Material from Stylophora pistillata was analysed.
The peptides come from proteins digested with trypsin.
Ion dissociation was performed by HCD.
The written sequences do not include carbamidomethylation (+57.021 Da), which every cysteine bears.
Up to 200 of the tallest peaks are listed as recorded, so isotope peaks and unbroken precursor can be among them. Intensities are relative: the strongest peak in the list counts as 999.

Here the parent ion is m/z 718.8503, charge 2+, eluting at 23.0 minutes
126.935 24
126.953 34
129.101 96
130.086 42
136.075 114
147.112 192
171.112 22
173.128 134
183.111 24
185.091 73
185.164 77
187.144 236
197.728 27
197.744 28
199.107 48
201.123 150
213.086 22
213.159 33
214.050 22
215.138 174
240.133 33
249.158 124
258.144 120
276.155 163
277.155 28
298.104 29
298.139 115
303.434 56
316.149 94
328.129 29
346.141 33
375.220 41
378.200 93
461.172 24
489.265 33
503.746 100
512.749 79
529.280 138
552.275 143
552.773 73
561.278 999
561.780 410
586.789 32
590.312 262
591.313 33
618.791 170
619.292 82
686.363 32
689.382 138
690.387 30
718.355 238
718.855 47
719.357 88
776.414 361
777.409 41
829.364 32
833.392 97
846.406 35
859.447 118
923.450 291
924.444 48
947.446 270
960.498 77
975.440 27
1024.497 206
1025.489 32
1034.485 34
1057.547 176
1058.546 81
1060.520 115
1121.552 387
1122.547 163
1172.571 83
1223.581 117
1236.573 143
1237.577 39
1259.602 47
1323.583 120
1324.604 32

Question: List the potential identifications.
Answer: ISDPTM(+15.99)SVTNVEK
Posterior probability: 99%

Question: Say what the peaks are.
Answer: 129.101 y1-H2O, 130.086 y1-NH3, 147.112 y1, 171.112 int PT-CO, 173.128 a2, 183.111 b2-H2O, 185.091 int DP-CO, 199.107 int PT, 201.123 b2, 213.086 int DP, 258.144 y2-H2O, 276.155 y2, 277.155 y2 isotope, 298.139 b3-H2O, 316.149 b3, 328.129 int PTM(+15.99)-H2O, 346.141 int PTM(+15.99), 375.220 y3, 461.172 int DPTM(+15.99), 489.265 y4, 503.746 y9-H2O(2+), 512.749 y9(2+), 529.280 y10-CH4SO(2+), 552.275 y10-H2O(2+), 552.773 y10-H2O(2+) isotope, 561.278 y10(2+), 561.780 y10(2+) isotope, 586.789 y11-CH4SO(2+), 590.312 y5, 591.313 y5 isotope, 618.791 y11(2+), 619.292 y11(2+) isotope, 689.382 y6, 690.387 y6 isotope, 776.414 y7, 859.447 y8-CH4SO, 923.450 y8, 960.498 y9-CH4SO, 1024.497 y9, 1057.547 y10-CH4SO, 1058.546 y10-CH4SO isotope, 1121.552 y10, 1122.547 y10 isotope, 1172.571 y11-CH4SO, 1236.573 y11, 1237.577 y11 isotope, 1259.602 y12-CH4SO

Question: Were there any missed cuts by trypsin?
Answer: No.

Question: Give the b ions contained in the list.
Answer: b2 and b3.

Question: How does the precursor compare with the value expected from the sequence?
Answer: The error is -0.3 ppm, given a calculated m/z of 718.8505.

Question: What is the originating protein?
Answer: Mechanosensory protein 2 (mec-2, A0A2B4SGD3), residues 122 to 134.